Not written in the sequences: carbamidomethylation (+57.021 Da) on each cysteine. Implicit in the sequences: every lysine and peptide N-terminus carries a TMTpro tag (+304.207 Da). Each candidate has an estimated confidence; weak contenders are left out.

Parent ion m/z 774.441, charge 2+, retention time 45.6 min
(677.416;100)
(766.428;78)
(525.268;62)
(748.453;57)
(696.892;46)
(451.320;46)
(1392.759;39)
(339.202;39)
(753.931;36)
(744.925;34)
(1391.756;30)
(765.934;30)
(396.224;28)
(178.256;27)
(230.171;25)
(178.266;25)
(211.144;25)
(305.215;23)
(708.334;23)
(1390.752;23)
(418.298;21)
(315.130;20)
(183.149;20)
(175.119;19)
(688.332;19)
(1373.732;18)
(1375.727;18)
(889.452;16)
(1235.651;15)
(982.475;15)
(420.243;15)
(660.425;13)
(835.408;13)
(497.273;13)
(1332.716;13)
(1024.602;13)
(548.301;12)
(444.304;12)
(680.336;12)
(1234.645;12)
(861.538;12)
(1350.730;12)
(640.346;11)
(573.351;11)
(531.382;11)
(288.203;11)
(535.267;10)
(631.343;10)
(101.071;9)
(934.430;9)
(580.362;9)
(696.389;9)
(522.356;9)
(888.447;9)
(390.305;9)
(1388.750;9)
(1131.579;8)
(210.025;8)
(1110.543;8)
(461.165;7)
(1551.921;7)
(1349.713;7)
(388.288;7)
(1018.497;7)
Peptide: LLEGEEERLR
Posterior probability: 90%
Mods: only the fixed ones | Monoisotopic mass: 1546.8640 Da | Share of listed intensity explained: 11% | Species: Mus musculus | Residues the ladder does not order: G4-E6
Identified fragments: y1+ 175.119, y2+ 288.203, whole tag 305.215, a1+ 390.305, b1+ 418.298, y3+ 444.304, b2+ 531.382, y4+ 573.351, b3+ 660.425, y7+ 888.447

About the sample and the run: This sample is of Mus musculus origin. Sample conditions: material: heart. Digestion of the proteins employed trypsin. Fragmentation by HCD; spectra measured on Orbitrap Fusion Lumos.